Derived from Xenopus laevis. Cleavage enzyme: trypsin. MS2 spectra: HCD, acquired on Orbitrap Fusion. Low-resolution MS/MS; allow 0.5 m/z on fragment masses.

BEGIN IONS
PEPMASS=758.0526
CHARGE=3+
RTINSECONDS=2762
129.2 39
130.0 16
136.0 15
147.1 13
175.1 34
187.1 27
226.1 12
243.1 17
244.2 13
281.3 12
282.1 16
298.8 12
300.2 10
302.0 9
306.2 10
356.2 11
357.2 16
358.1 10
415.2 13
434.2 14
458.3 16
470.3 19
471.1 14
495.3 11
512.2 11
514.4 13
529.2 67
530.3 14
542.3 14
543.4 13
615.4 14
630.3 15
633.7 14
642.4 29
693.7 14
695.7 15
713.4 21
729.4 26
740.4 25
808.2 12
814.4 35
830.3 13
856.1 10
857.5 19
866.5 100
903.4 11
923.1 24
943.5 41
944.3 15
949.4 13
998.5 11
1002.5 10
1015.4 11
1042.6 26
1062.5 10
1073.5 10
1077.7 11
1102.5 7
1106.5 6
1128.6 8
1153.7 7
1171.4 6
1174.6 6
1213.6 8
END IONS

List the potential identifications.
TPTSTAAVANSTQVETALPQER
Match probability: 0.99
Not ruled out: -

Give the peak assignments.
175.1: y1, 282.1: b3-H2O, 300.2: b3, 357.2: y6++, 415.2: y3-NH3, 470.3: b5-H2O, 529.2: y4, 530.3: y4 13C, 630.3: b7, 642.4: y5, 713.4: y6, 729.4: b8, 814.4: y7, 857.5: y16++, 943.5: y8, 944.3: y8 13C, 1042.6: y9, 1102.5: b12, 1153.7: y10-NH3

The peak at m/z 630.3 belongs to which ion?
m/z 630.3 is labelled b7, which refers to the first 7 residues (TPTSTAA), charge 1+.